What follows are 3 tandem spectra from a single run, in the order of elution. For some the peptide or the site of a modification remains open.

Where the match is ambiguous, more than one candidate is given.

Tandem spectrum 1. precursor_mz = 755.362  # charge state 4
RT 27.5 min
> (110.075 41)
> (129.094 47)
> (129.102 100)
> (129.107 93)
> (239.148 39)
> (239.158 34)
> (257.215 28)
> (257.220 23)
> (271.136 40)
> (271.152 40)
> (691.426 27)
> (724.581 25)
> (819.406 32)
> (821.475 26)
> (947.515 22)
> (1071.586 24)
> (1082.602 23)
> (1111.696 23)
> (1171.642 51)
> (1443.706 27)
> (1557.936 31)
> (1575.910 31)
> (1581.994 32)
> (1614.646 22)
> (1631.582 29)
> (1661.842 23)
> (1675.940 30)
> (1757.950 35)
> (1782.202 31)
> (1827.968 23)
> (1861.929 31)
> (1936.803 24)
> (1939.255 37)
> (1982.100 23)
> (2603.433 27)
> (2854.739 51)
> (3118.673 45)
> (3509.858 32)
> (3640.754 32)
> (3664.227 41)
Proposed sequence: no reliable match

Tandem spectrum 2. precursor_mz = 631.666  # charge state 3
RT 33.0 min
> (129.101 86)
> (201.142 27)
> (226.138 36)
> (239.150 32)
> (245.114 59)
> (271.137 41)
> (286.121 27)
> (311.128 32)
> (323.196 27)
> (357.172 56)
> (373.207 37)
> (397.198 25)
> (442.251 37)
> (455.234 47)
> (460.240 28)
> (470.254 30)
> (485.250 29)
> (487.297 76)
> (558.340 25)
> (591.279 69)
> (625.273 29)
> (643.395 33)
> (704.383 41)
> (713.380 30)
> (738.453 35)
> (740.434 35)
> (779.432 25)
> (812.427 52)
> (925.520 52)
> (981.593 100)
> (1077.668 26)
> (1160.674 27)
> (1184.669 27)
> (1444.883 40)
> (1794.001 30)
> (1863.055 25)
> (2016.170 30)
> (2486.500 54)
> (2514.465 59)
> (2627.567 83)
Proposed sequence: VPTHYTLLYTIMSKPE, 90%
Peak labels:
> (129.101 86) [?]
> (201.142 27) [?]
> (226.138 36) [?]
> (239.150 32) [?]
> (245.114 59) [y2]
> (271.137 41) [?]
> (286.121 27) [?]
> (311.128 32) [?]
> (323.196 27) [?]
> (357.172 56) [?]
> (373.207 37) [y3]
> (397.198 25) [?]
> (442.251 37) [?]
> (455.234 47) [?]
> (460.240 28) [y4]
> (470.254 30) [?]
> (485.250 29) [?]
> (487.297 76) [?]
> (558.340 25) [?]
> (591.279 69) [y5]
> (625.273 29) [?]
> (643.395 33) [?]
> (704.383 41) [?]
> (713.380 30) [?]
> (738.453 35) [?]
> (740.434 35) [?]
> (779.432 25) [?]
> (812.427 52) [b7]
> (925.520 52) [b8]
> (981.593 100) [?]
> (1077.668 26) [?]
> (1160.674 27) [?]
> (1184.669 27) [?]
> (1444.883 40) [?]
> (1794.001 30) [?]
> (1863.055 25) [?]
> (2016.170 30) [?]
> (2486.500 54) [?]
> (2514.465 59) [?]
> (2627.567 83) [?]

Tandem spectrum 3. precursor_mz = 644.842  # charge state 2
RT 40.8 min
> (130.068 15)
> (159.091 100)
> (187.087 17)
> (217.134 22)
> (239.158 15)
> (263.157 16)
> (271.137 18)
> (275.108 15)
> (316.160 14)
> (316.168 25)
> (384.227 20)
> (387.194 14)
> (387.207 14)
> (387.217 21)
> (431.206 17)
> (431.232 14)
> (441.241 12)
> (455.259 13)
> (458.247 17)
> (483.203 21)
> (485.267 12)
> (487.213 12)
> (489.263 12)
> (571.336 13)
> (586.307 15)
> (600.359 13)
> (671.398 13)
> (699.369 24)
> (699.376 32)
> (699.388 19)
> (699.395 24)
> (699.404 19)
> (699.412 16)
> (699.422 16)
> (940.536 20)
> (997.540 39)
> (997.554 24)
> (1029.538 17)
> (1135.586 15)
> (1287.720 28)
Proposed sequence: LPFAAAGALQGWS, 65%; something else, 35%
Peak labels:
> (130.068 15) [?]
> (159.091 100) [imm(W)]
> (187.087 17) [?]
> (217.134 22) [?]
> (239.158 15) [?]
> (263.157 16) [?]
> (271.137 18) [int AAAG]
> (275.108 15) [?]
> (316.160 14) [?]
> (316.168 25) [int PFA]
> (384.227 20) [?]
> (387.194 14) [?]
> (387.207 14) [int PFAA]
> (387.217 21) [?]
> (431.206 17) [?]
> (431.232 14) [?]
> (441.241 12) [?]
> (455.259 13) [?]
> (458.247 17) [int PFAAA]
> (483.203 21) [?]
> (485.267 12) [?]
> (487.213 12) [?]
> (489.263 12) [?]
> (571.336 13) [b6]
> (586.307 15) [?]
> (600.359 13) [?]
> (671.398 13) [?]
> (699.369 24) [?]
> (699.376 32) [?]
> (699.388 19) [b8]
> (699.395 24) [?]
> (699.404 19) [?]
> (699.412 16) [?]
> (699.422 16) [?]
> (940.536 20) [b10]
> (997.540 39) [b11]
> (997.554 24) [?]
> (1029.538 17) [?]
> (1135.586 15) [?]
> (1287.720 28) [?]

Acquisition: The sample was prepared from Homo sapiens. Sample conditions: run type: fraction series; strain: IHW09043; material: HLA-homozygous B lymphoblastoid cells; medium: RPMI with 15% fetal bovine serum and sodium pyruvate; extract: HLA-DQ-bound peptides (SPVL3 antibody affinity eluate); fraction: RP-HPLC fraction 25. The peptides under study were measured in the absence of a protease digestion step. Instrument = TripleTOF 5600.